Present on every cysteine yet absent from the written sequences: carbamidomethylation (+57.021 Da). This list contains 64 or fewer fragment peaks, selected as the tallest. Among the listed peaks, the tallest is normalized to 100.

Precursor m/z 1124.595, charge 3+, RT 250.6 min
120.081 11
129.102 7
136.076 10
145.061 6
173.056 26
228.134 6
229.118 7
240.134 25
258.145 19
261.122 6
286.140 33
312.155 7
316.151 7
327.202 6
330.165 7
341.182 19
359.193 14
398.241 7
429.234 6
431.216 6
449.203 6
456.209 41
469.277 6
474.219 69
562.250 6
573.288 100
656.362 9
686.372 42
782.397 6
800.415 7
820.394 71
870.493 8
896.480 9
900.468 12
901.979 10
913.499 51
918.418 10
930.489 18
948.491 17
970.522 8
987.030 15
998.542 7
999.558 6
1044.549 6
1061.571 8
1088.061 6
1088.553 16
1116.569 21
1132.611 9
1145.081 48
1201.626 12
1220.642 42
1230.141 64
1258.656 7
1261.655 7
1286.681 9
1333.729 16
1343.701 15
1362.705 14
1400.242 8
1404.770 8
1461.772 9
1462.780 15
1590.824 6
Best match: [Carbamyl]-TITDVINIGIGGSDLGPLMVTEALKPYSSGGPR (confidence 99%)
Molecular formula: C147H243N39O49S; Monoisotopic mass: 3370.7443 Da; Backbone bonds with an ion: 23 of 32; Protein match: Glucose-6-phosphate isomerase (GPI, P06744); Protein positions: 148-180; Order not fixed by the main ion series: P17-M19, P26-R33
What each peak is: 573.288: b5, 820.394: y8, 474.219: b4, 1230.141: y25++, 913.499: b8, 1145.081: y23++, 686.372: b6, 456.209: b4-H2O, 286.140: DLG internal, 240.134: b2-H2O, 1116.569: y22++, 258.145: b2, 341.182: b3-H2O, 930.489: y18++, 948.491: y9, 1462.780: y14 isotope, 987.030: y19++, 1343.701: y27++, 359.193: b3, 1362.705: y13, 1201.626: y24++, 901.979: y17++, 136.076: immonium Y, 1286.681: y26++, 1461.772: y14, 1132.611: y11, 896.480: b8-NH3, 1061.571: y10, 970.522: b9, 1400.242: y28++, 398.241: INIG internal, 312.155: ITD-H2O internal, 1261.655: y12, 330.165: ITD internal, 800.415: b7, 316.151: TDV internal, 229.118: DL internal, 327.202: VIN internal, 145.061: b1, 228.134: IN internal, 1044.549: y20++, 261.122: PY internal, 1088.061: y21++, 429.234: ITDV internal, 1590.824: b32-NH3++

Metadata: The biological source of the sample is Homo sapiens. Recorded for this sample: material: cell line; strain: KURAMOCHI. Digestion was done with trypsin. Ion dissociation was performed by HCD.